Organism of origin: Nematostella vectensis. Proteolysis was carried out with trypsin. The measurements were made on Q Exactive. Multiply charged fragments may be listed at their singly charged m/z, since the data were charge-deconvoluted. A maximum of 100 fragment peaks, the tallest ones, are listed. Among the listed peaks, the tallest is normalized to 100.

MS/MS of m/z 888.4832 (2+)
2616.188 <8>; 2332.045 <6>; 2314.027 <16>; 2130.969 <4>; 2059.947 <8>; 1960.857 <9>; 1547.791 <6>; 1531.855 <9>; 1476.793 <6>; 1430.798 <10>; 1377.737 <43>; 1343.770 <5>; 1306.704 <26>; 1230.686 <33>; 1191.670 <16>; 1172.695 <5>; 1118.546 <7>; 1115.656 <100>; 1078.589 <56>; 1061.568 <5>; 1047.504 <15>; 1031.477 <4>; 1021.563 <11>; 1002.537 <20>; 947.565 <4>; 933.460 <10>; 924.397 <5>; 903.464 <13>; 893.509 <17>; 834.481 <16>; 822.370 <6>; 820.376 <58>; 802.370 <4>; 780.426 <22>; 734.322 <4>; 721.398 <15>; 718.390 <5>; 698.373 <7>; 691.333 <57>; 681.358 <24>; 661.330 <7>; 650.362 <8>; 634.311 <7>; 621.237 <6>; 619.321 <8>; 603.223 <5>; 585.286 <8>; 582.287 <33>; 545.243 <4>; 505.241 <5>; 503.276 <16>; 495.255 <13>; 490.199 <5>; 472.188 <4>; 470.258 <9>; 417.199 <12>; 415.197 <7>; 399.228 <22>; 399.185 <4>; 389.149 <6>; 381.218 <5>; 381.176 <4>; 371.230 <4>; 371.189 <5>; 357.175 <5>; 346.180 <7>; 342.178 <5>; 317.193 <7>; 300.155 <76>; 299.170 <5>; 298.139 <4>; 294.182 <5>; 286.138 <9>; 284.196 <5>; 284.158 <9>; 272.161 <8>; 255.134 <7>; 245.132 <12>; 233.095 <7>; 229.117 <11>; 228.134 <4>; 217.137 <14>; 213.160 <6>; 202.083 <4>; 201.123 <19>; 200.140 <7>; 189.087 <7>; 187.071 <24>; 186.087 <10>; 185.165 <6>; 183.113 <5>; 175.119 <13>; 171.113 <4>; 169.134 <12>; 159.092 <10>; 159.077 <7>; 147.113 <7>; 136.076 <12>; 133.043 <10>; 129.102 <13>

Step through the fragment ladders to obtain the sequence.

Precursor at m/z 888.4832 and 2+, hence neutral mass 1774.952 Da.

With water plus a proton (19.018) as the starting point, the y ladder from the C-terminus reads:
y1 147.113: +128.095 = K
y2 294.182: +147.069 = F
y3 381.218: +87.036 = S
y4 495.255: +114.037 = N
y5 582.287: +87.032 = S
y6 681.358: +99.071 = V
y7 780.426: +99.068 = V
y8 893.509: +113.083 = L/I
y9 1021.563: +128.054 = Q
y10 1078.589: +57.026 = G
y11 1191.670: +113.081 = L/I
y12 1306.704: +115.034 = D
y13 1377.737: +71.033 = A
y14 1476.793: +99.056 = V
Mass difference, last y ion to MH+: 299.17 = maybe L/I + W; order not shown

b-ion series, N-terminus onward, starting at 1.007 (a proton):
b? 187.071: +186.064 = maybe W, or A + D, or E + G; order not shown
b? 300.155: +113.084 = L/I
b? 399.228: +99.073 = V
b? 470.258: +71.030 = A
b? 585.286: +115.028 = D
b? 698.373: +113.087 = L/I

Combined: {186.064}LVADLGQLVVSNSFK. These steps give only the mass of each gap. Mass does not tell L from I, so L stands for either.

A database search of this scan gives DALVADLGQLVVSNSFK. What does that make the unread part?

186.064 Da is DA, whose residues add up to 186.064.
Calculated mass 1774.947 Da; observed 1774.952 Da.

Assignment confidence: high, 99%
Fragment annotation: 129.10 = y1-H2O | 147.11 = y1 | 159.08 = a2 | 187.07 = b2 | 272.16 = a3 | 284.20 = internal ALV | 286.14 = internal VAD | 294.18 = y2 | 299.17 = internal LGQ | 300.16 = b3 | 357.18 = internal ADLG | 371.23 = a4 | 381.22 = y3 | 399.23 = b4 | 470.26 = b5 | 495.26 = y4 | 582.29 = y5 | 585.29 = b6 | 681.36 = y6 | 698.37 = b7 | 780.43 = y7 | 893.51 = y8 | 1021.56 = y9 | 1061.57 = y10-NH3 | 1078.59 = y10 | 1191.67 = y11 | 1306.70 = y12 | 1377.74 = y13 | 1476.79 = y14